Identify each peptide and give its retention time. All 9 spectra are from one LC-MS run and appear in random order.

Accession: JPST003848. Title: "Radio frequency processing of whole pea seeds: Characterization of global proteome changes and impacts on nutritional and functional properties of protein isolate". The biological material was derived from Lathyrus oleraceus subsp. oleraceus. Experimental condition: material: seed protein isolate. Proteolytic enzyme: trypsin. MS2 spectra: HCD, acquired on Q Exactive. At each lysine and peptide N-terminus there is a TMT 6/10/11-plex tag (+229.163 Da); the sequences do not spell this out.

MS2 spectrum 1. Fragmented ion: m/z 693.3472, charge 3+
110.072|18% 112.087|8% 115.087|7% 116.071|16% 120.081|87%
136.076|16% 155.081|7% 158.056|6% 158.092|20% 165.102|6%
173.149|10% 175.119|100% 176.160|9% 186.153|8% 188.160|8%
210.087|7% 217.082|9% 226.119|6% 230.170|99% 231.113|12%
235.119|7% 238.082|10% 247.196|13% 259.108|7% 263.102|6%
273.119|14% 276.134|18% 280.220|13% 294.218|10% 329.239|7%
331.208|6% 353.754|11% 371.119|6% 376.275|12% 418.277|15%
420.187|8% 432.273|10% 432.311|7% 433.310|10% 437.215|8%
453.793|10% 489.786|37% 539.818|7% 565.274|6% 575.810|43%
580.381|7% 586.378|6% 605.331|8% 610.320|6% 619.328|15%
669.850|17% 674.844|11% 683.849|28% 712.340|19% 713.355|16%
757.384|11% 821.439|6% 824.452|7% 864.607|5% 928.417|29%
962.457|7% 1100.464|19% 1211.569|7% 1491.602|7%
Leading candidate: KFEDGDSEFQFDR, very strong, 99%
Fragment assignments: imm R-NH3 at 112.087; imm F at 120.081; y1-NH3 at 158.092; y1 at 175.119; internal-SE at 217.082; tag ion at 230.170; internal-FD at 263.102; y2-NH3 at 273.119; internal-FQ at 276.134; b1++ at 294.218; y3-NH3 at 420.187; b3++ at 432.273; y3 at 437.215; b4++ at 489.786; y4 at 565.274; b6++ at 575.810; b7-H2O++ at 610.320; b7++ at 619.328; b8-H2O++ at 674.844; b8++ at 683.849; y5 at 712.340; b9++ at 757.384; y7 at 928.417; y9 at 1100.464; y12 at 1491.602
Recorded at 49.1 min

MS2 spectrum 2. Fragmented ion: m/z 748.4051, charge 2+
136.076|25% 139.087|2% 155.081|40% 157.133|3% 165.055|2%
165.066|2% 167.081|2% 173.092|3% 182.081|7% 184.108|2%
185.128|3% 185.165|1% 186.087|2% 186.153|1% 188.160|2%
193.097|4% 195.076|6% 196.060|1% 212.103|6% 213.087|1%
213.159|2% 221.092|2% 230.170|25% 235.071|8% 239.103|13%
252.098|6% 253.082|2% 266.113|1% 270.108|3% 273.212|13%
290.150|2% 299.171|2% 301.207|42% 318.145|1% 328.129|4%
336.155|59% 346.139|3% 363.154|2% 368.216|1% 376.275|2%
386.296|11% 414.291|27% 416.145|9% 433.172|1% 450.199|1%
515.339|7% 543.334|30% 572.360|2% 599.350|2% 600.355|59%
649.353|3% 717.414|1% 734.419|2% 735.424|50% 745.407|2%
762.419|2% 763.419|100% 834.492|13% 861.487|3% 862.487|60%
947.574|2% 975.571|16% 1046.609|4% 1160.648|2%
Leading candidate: AIEGYVLANPGY, very strong, 99%
Fragment assignments: imm Y at 136.076; internal-PG at 155.081; internal-LA-CO at 157.133; y1 at 182.081; internal-NP-CO at 184.108; internal-LA at 185.128; internal-VL-CO at 185.165; internal-AN at 186.087; internal-NP at 212.103; internal-VL at 213.159; y2-H2O at 221.092; tag ion at 230.170; y2 at 239.103; a1 at 273.212; internal-LAN at 299.171; b1 at 301.207; y3-H2O at 318.145; y3 at 336.155; a2 at 386.296; b2 at 414.291; y4-NH3 at 433.172; y4 at 450.199; a3 at 515.339; b3 at 543.334; a4 at 572.360; b4 at 600.355; a5 at 735.424; b5-H2O at 745.407; b5 at 763.419; a6 at 834.492; b6 at 862.487; a7 at 947.574; b7 at 975.571; b8 at 1046.609; b9 at 1160.648
Recorded at 70.1 min

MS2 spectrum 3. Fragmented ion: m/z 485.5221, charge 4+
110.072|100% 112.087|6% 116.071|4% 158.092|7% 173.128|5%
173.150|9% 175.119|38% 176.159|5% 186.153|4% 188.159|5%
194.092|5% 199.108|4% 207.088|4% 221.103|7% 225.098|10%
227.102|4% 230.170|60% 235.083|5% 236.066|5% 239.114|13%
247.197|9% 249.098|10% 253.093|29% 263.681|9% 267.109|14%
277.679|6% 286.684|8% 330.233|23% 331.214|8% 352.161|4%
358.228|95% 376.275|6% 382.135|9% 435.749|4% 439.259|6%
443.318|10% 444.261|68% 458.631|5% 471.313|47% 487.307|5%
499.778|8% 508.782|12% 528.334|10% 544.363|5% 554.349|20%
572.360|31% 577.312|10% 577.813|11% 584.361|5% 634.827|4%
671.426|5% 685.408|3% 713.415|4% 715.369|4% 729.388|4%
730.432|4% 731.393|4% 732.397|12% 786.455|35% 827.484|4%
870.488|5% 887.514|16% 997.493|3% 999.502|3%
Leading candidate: QLTVDHEPEKER, very strong, 99%
Fragment assignments: imm H at 110.072; imm R-NH3 at 112.087; y1-NH3 at 158.092; y1 at 175.119; internal-EP-CO at 199.108; internal-DH-CO at 225.098; internal-EP at 227.102; tag ion at 230.170; internal-HE-CO at 239.114; internal-HE-H2O at 249.098; internal-DH at 253.093; internal-HE at 267.109; a1 at 330.233; y3++ at 331.214; internal-VDH at 352.161; b1 at 358.228; internal-DHE at 382.135; y5-NH3++ at 435.749; a2 at 443.318; y5++ at 444.261; b2 at 471.313; internal-EK at 487.307; y6-H2O++ at 499.778; y6++ at 508.782; a3 at 544.363; b3-H2O at 554.349; b3 at 572.360; y7++ at 577.312; y7++ isotope at 577.813; internal-PEK at 584.361; y8++ at 634.827; b4 at 671.426; b5 at 786.455; y5-NH3 at 870.488; y5 at 887.514
Recorded at 29.1 min

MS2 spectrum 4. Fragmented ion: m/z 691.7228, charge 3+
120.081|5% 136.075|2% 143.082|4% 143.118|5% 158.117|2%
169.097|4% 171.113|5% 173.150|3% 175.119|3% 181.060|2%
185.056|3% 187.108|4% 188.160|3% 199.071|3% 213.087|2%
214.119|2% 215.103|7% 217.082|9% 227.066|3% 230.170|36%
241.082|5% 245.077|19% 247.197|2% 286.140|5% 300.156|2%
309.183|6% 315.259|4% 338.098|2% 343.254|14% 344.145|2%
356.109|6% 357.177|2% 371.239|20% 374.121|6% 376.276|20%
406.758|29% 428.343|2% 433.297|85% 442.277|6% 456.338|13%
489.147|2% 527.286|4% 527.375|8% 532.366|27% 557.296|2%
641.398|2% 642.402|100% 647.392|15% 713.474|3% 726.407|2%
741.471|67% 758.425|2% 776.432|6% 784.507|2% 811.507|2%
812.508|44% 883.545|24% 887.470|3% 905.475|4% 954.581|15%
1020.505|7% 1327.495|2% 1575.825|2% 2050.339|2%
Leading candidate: LLADVAAAVDEEDVGK, very strong, 99%
Fragment assignments: internal-AA at 143.082; internal-VA-CO at 143.118; internal-VA at 171.113; internal-DV-CO at 187.108; internal-AAA at 214.119; internal-DV at 215.103; internal-DE-CO at 217.082; internal-DE-H2O at 227.066; tag ion at 230.170; internal-DE at 245.077; internal-ADV at 286.140; internal-LAD at 300.156; a1 at 315.259; b1 at 343.254; internal-VDE at 344.145; internal-DEE-H2O at 356.109; internal-ADVA at 357.177; internal-DEE at 374.121; y1 at 376.276; a2 at 428.343; y2 at 433.297; b2 at 456.338; internal-DEED at 489.147; b3 at 527.375; y3 at 532.366; b4 at 642.402; y4 at 647.392; a5 at 713.474; b5 at 741.471; y5-H2O at 758.425; y5 at 776.432; a6 at 784.507; b6 at 812.508; b7 at 883.545; y6-H2O at 887.470; y6 at 905.475; b8 at 954.581; y7 at 1020.505
Recorded at 79.6 min

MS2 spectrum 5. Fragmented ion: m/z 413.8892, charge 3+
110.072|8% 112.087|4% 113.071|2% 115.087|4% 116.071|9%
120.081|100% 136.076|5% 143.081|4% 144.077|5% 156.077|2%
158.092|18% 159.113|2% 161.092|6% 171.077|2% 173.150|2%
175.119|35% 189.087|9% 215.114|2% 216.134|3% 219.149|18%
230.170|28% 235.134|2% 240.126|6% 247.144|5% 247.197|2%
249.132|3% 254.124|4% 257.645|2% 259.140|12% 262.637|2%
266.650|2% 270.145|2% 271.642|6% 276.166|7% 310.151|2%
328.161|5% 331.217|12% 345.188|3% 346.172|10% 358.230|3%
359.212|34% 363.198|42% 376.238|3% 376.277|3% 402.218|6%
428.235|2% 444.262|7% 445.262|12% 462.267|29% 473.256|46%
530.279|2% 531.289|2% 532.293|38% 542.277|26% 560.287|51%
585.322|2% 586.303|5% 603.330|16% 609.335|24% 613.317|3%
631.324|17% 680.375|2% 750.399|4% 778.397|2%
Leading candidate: ENSAFVSTR, very strong, 99%
Fragment assignments: imm R-NH3 at 112.087; imm F at 120.081; y1-NH3 at 158.092; internal-ST-CO at 161.092; internal-ST-H2O at 171.077; y1 at 175.119; internal-ST at 189.087; internal-FV-CO at 219.149; tag ion at 230.170; internal-FV at 247.144; y2-NH3 at 259.140; y2 at 276.166; a1 at 331.217; y3-H2O at 345.188; y3-NH3 at 346.172; b1 at 359.212; y3 at 363.198; a2 at 445.262; y4 at 462.267; b2 at 473.256; a3 at 532.293; b3-H2O at 542.277; b3 at 560.287; a4 at 603.330; y5 at 609.335; b4-H2O at 613.317; b4 at 631.324; y6 at 680.375; a5 at 750.399; b5 at 778.397
Recorded at 29.7 min

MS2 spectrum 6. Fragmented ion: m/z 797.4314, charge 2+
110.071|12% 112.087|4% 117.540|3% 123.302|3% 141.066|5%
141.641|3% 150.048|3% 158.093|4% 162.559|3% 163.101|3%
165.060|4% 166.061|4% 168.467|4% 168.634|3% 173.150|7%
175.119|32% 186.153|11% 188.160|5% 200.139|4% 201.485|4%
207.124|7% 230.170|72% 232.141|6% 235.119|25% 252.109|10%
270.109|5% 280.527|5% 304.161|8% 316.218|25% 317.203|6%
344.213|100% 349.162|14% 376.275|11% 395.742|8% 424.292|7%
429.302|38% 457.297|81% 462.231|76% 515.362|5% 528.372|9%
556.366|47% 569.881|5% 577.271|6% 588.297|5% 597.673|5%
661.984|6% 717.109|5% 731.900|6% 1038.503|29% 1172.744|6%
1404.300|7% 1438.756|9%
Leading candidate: NLVPHNIDGTER, very strong, 98%
Fragment assignments: imm H at 110.071; imm R-NH3 at 112.087; y1-NH3 at 158.093; y1 at 175.119; internal-PH-CO at 207.124; tag ion at 230.170; internal-PH at 235.119; internal-HN at 252.109; y2 at 304.161; a1 at 316.218; b1 at 344.213; internal-PHN at 349.162; a2 at 429.302; b2 at 457.297; y4 at 462.231; a3 at 528.372; b3 at 556.366; internal-PHNID at 577.271; y9 at 1038.503
Recorded at 35.3 min

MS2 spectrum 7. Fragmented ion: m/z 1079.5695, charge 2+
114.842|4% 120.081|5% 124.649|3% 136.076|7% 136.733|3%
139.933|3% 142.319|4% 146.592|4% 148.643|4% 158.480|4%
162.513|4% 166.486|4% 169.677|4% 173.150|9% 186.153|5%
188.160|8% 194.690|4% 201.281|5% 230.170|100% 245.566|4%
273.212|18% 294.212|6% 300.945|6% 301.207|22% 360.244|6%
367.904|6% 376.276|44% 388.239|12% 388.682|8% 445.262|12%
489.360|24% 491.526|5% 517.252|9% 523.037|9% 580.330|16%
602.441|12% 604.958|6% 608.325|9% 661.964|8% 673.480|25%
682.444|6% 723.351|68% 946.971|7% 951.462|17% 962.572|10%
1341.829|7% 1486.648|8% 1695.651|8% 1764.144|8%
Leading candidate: ASGYDVESSASSDAILK, very strong, 99%
Fragment assignments: imm Y at 136.076; tag ion at 230.170; a1 at 273.212; b1 at 301.207; a2 at 360.244; y1 at 376.276; b2 at 388.239; b3 at 445.262; y2 at 489.360; a4 at 580.330; y3 at 602.441; b4 at 608.325; y4 at 673.480; b5 at 723.351; b7 at 951.462; y7 at 962.572
Recorded at 54.0 min

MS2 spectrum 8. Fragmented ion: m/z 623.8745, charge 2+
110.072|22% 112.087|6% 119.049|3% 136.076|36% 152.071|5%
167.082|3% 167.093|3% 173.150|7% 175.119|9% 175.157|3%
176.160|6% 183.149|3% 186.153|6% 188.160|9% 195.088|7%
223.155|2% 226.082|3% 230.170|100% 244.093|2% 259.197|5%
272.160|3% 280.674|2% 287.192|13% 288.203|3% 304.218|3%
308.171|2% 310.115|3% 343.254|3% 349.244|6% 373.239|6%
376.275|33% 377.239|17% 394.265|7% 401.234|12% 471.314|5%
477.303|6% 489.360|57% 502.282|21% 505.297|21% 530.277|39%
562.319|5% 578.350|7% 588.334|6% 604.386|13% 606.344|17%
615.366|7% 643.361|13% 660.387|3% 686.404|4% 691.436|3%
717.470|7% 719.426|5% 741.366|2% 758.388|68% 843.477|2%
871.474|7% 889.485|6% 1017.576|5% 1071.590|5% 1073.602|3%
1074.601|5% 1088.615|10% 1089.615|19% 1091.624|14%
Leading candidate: GNELDLK, very strong, 99%
Fragment assignments: internal-NE-H2O at 226.082; tag ion at 230.170; internal-NE at 244.093; a1 at 259.197; b1 at 287.192; a2 at 373.239; y1 at 376.275; b2 at 401.234; y2 at 489.360; a3 at 502.282; b3 at 530.277; y3 at 604.386; parent-NH3++ at 615.366; b4 at 643.361; y4 at 717.470; b5-NH3 at 741.366; b5 at 758.388; a6 at 843.477; b6 at 871.474
Recorded at 42.6 min

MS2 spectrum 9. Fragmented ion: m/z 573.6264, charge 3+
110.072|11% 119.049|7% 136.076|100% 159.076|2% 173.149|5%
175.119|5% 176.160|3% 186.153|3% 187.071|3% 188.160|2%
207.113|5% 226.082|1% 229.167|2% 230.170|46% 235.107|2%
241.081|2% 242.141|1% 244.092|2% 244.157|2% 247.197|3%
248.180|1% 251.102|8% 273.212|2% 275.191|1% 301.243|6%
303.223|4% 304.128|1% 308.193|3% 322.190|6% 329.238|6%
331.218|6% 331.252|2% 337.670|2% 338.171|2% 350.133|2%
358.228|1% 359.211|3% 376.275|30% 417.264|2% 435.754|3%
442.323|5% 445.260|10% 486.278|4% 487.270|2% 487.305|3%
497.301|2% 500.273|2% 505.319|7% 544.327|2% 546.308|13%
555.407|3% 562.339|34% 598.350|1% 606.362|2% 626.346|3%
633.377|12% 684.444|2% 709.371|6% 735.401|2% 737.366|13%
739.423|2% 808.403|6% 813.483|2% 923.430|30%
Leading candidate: TNEYADYAGEK, very strong, 99%
Fragment assignments: imm Y at 136.076; internal-AD-CO at 159.076; internal-AD at 187.071; internal-YA-CO at 207.113; internal-NE-H2O at 226.082; tag ion at 230.170; internal-YA at 235.107; internal-NE at 244.092; y2-H2O++ at 244.157; a1 at 303.223; b1 at 331.218; internal-YAD at 350.133; y1 at 376.275; a2 at 417.264; b2 at 445.260; y2-H2O at 487.305; y2 at 505.319; y3-H2O at 544.327; a3 at 546.308; y3 at 562.339; y4 at 633.377; a4 at 709.371; b4 at 737.366; b5 at 808.403; b6 at 923.430
Recorded at 39.2 min